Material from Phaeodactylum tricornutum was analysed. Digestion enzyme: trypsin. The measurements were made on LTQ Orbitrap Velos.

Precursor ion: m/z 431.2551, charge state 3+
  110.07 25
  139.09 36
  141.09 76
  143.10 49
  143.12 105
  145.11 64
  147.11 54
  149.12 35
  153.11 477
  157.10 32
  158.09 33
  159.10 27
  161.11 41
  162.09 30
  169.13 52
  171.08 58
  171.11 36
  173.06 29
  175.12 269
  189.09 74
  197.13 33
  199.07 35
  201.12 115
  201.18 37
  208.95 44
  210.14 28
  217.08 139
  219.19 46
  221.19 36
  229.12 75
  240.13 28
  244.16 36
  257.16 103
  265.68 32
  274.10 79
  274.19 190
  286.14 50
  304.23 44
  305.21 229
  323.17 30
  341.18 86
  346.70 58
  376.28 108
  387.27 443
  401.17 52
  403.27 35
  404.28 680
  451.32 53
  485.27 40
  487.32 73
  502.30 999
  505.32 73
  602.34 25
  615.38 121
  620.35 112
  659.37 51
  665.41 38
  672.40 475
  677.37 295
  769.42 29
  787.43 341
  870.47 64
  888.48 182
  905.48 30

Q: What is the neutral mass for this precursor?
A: 1290.743 Da = 3 × (m/z − 1.00728).

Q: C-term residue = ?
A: It is arginine (R).

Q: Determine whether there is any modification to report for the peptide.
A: Yes. The peptide carries the following: an iTRAQ 8-plex tag on the N-terminus.

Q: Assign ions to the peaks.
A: y1 +R 175.12, y2 +V 274.19, y3 +I 387.27, y4 +D 502.30, y5 +L 615.38, y6 +G 672.40, y7 +D 787.43, y8 +T 888.48, b1 +[iTRAQ8plex]-V 404.28, b2 +T 505.32, b3 +D 620.35, b4 +G 677.37, b6 +LD 905.48, y1-NH3 158.09, y2-NH3 257.16, y4-NH3 485.27, y7-H2O 769.42, y8-H2O 870.47, b2-H2O 487.32, b3-H2O 602.34, b4-H2O 659.37, a1 376.28, GL-CO internal 143.12, GL internal 171.11, DG internal 173.06, TD-CO internal 189.09, TD-H2O internal 199.07, LD-CO internal 201.12, TD internal 217.08, LD internal 229.12, TDG internal 274.10, DGL internal 286.14, DGLD internal 401.17

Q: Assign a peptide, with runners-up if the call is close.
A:
1. [iTRAQ8plex]-VTDGLDIVR, probability 99%

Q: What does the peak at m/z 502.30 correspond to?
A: The ion y4 accounts for m/z 502.30: the last 4 residues (DIVR), charge 1+.

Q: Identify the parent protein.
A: Peptidyl-prolyl cis-trans isomerase (PHATRDRAFT_44585, B7FUK7), residues 132 to 140.

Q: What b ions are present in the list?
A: b1, b2, b3, b4 and b6.

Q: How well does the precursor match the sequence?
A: The calculated m/z equals 431.2556; accordingly, the error equals -1.2 ppm.